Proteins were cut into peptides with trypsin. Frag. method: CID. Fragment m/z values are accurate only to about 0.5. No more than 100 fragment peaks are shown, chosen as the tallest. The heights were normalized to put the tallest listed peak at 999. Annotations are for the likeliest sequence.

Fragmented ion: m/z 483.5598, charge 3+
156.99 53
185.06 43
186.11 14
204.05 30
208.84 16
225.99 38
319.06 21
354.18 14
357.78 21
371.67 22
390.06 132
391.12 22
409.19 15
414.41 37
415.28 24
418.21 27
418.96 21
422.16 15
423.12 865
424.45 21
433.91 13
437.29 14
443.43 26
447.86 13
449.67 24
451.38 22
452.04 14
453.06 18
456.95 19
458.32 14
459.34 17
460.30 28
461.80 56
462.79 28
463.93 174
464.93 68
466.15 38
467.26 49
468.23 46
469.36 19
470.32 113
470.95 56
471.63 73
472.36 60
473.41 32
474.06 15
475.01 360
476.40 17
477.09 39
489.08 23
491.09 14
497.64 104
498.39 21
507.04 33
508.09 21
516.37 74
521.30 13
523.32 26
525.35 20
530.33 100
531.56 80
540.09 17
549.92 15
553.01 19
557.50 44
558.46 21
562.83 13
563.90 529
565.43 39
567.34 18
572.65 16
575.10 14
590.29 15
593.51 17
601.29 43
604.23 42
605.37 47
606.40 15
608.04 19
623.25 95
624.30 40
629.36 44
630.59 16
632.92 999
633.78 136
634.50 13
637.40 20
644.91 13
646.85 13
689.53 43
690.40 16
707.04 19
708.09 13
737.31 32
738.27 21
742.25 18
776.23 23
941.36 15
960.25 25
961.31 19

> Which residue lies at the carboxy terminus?
K (lysine).

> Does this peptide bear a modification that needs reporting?
None to report.

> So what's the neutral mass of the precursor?
1447.658 Da, obtained as 3 × (m/z − 1.00728).

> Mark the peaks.
204.05: y2 | 390.06: y4 | 604.23: y6 | 632.92: y11^2 | 185.06: b2 | 423.12: b7^2 | 960.25: b8 | 530.33: b9^2 | 623.25: b11^2 | 391.12: y4+i | 961.31: b8+i

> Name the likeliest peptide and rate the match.
ALWHFSCDVADGK
How sure: 0.99

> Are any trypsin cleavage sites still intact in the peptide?
No.

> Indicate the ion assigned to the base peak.
The ion y11^2 gives the peak at m/z 632.92; it corresponds to the last 11 residues (WHFSCDVADGK), charge 2+.